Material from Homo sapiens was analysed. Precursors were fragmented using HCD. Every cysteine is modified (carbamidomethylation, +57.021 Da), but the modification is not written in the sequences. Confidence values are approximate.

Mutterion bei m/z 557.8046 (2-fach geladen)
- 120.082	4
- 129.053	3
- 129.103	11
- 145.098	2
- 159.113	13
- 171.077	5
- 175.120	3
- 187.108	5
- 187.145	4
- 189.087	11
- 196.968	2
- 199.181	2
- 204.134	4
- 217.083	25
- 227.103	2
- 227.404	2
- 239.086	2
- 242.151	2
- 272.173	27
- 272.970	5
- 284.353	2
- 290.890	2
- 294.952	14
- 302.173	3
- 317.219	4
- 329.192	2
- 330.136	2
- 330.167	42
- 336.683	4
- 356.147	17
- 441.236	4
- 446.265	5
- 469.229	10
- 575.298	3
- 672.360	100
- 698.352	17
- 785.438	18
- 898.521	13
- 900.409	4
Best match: TDLLPEEIGK
Certainty: near certain
Elemental formula: C49H83N11O18 | Monoisotopic mass: 1113.5918 Da | Mass error: +2.6 ppm | Matched intensity: 69% | Precursor neutral mass: 1113.595 Da | Order taken from the database: T1-D2, G9-K10
Labelled peaks:
129.103 y1-H2O
187.108 y2-NH3
189.087 a2
204.134 y2
217.083 b2
227.103 internal PE
302.173 a3
317.219 y3
330.167 b3
336.683 y6^2
356.147 internal PEE
446.265 y4
469.229 internal LPEE
575.298 y5
672.360 y6
785.438 y7
898.521 y8